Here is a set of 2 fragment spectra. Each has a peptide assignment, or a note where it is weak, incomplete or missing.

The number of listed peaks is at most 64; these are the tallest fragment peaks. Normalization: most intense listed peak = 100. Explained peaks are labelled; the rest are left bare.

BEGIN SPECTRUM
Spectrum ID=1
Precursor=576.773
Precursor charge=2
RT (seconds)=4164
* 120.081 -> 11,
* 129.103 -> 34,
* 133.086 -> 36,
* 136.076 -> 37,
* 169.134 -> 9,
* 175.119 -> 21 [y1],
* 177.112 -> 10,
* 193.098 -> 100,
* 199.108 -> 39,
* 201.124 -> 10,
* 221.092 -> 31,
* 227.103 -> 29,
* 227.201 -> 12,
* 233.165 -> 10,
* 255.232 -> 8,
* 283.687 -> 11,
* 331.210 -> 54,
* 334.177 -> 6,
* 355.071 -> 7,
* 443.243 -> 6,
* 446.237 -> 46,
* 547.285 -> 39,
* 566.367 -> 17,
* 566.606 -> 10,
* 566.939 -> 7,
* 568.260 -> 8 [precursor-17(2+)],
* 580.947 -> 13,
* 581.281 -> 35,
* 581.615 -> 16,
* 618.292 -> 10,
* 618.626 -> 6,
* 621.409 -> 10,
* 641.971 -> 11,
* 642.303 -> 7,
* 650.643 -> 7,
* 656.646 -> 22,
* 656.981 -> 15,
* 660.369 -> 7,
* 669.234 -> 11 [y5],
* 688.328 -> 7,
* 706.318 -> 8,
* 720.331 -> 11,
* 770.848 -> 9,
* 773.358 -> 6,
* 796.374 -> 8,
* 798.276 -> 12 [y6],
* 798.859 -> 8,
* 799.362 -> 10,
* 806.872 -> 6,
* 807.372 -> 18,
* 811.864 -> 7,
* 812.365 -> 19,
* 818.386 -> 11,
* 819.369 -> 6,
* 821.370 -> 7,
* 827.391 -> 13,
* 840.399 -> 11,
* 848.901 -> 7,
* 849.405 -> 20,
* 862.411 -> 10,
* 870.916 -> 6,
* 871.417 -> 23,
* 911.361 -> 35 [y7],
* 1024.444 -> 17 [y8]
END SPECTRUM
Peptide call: KLLESEEC[+45.9877]R (confidence 90%)

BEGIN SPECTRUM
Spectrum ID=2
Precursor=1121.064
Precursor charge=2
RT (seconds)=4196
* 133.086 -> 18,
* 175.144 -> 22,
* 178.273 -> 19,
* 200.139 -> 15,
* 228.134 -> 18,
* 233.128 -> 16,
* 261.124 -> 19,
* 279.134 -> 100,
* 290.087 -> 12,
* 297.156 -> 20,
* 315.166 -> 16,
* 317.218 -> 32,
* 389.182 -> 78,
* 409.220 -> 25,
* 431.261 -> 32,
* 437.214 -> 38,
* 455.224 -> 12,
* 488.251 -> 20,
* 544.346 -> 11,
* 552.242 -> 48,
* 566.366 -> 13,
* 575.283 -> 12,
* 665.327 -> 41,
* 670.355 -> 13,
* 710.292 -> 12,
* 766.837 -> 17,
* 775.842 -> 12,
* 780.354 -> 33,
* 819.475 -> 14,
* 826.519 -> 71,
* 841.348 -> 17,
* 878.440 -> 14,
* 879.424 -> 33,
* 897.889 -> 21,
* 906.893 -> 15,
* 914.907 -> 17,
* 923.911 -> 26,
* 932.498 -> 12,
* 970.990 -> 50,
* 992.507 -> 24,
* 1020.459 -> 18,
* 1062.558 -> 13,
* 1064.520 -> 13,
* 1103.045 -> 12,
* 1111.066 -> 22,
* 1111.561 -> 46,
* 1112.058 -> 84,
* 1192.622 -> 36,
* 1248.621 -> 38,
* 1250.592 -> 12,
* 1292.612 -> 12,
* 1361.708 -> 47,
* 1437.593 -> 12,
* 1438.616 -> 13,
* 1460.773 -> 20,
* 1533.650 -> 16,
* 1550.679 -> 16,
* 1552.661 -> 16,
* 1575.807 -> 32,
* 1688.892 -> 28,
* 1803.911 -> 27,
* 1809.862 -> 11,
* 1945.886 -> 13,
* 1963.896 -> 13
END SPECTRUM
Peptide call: no confident match

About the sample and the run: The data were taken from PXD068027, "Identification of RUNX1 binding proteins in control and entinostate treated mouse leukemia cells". The sample material stems from Mus musculus. Sample details: strain: CM+ leukemia cells (Cbfb+/56M, Mx1-Cre+), mixed C57BL/6;129S background; material: leukemia cells, nuclear lysate; health: acute myeloid leukemia; treatment: entinostat; time: 24 h; extract: anti-RUNX1 immunoprecipitation. For digestion, trypsin was used. MS instrument: Orbitrap Fusion Lumos | fragmentation: HCD.